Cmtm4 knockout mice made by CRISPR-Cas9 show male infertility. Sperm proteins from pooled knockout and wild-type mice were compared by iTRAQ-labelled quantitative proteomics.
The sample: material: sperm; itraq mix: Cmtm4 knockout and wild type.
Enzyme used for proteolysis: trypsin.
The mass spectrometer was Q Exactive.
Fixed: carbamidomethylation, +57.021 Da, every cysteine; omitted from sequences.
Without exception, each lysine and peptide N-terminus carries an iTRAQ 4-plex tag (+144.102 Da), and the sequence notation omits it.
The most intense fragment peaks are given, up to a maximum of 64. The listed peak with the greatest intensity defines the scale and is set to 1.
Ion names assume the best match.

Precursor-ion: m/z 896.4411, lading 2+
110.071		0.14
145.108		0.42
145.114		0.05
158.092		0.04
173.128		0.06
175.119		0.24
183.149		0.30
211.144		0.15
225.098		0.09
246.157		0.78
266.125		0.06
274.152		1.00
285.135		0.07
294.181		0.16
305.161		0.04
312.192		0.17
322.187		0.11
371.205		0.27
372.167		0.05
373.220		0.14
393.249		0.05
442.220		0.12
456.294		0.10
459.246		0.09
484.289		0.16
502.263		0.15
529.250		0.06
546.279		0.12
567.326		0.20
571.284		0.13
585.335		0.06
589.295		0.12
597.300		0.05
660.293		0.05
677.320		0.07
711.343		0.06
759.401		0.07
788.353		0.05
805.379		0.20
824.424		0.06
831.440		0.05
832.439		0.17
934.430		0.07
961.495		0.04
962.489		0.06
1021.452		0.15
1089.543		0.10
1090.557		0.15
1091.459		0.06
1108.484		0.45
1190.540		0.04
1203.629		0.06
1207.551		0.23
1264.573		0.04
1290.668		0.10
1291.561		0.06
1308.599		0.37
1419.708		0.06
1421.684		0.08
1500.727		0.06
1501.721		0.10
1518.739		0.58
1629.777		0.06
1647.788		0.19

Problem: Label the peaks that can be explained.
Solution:
ion	m/z
y1	175.119
y2	322.187
y3	459.246
y4	546.279
y5	677.320
y6	805.379
y8	1021.452
y9	1108.484
y10	1207.551
y11	1308.599
y12	1421.684
y12 2+	711.343
y13	1518.739
b1	274.152
b2	371.205
b3	484.289
b4	585.335
y1-NH3	158.092
y2-NH3	305.161
y3-NH3	442.220
y4-NH3	529.250
y5-NH3	660.293
y6-NH3	788.353
y9-NH3	1091.459
y13-H2O	1500.727
y13-NH3	1501.721
b4-H2O	567.326
a1	246.157
a3	456.294
int. PI-CO	183.149
int. PI	211.144
int. SH	225.098
int. HF	285.135
int. PIT-H2O	294.181
int. PIT	312.192
int. SHF	372.167
imm(H)	110.071
tag ion	145.108

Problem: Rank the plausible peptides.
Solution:
1. EPITVSSEQMSHFR (confidence 99%)